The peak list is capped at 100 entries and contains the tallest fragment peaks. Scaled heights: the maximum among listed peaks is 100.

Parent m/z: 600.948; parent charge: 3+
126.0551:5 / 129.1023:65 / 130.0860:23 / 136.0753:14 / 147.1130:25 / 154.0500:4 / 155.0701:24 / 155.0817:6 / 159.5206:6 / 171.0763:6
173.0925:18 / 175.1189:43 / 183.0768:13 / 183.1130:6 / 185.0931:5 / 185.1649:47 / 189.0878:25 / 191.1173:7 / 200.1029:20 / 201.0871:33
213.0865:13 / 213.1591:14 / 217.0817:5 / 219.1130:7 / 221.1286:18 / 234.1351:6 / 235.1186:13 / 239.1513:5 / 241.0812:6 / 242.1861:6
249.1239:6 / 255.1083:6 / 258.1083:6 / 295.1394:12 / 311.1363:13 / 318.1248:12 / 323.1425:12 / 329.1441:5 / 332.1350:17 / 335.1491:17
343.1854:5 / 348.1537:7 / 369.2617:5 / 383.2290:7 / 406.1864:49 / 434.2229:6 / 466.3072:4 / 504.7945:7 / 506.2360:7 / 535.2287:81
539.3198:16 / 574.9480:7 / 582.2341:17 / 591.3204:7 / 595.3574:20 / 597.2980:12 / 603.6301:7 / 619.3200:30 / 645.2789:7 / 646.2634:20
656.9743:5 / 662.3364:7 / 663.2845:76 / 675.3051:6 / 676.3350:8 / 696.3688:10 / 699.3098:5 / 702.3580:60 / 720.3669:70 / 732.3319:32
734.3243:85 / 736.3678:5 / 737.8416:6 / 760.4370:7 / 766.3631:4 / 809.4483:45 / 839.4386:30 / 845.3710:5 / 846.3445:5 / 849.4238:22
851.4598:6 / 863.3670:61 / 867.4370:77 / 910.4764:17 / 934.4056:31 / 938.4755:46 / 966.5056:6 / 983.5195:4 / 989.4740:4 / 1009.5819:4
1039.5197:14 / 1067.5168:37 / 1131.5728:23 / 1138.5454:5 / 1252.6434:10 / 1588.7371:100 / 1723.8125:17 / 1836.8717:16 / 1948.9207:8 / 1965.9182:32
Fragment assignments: 175.1189 y1 +R; 335.1491 y2 +C[Carbamidomethyl]; 406.1864 y3 +A; 535.2287 y4 +E; 663.2845 y5 +Q; 734.3243 y6 +A; 863.3670 y7 +E; 934.4056 y8 +A; 506.2360 b4; 619.3200 b5 +L; 720.3669 b6 +T; 867.4370 b7 +F; 434.2229 b7 2+; 938.4755 b8 +A; 1067.5168 b9 +E; 1138.5454 b10 +A; 318.1248 y2-NH3; 645.2789 y5-H2O; 646.2634 y5-NH3; 323.1425 y5-H2O 2+; 846.3445 y7-NH3; 675.3051 y12-NH3 2+; 255.1083 b2-NH3; 702.3580 b6-H2O; 849.4238 b7-H2O; 591.3204 a5; 839.4386 a7; 910.4764 a8; 1039.5197 a9; 173.0925 internal AE-CO; 183.0768 internal AE-H2O; 191.1173 internal FA-CO; 200.1029 internal AQ; 201.0871 internal AE; 219.1130 internal FA; 221.1286 internal TF-CO; 249.1239 internal TF; 258.1083 internal QE; 311.1363 internal EAQ-H2O; 329.1441 internal EAQ; 348.1537 internal FAE; 136.0753 imm(Y)
Sequences that fit:
1) DRYALTFAEAQEAC[Carbamidomethyl]R, high
Monoisotopic mass: 1799.8261 Da; Backbone bonds with an ion: 11 of 14; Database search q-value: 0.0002; Protein: Neurocan core protein (NCAN, O14594); Protein's organism: Homo sapiens; Measured neutral mass: 1799.822 Da; Stretches of unproven order: D1-A4

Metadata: The biological material was derived from Homo sapiens. Sample details: material: cerebrospinal fluid. The proteins had been digested by trypsin. MS used: Q Exactive. Note that fragments of known charge are reported as if singly charged.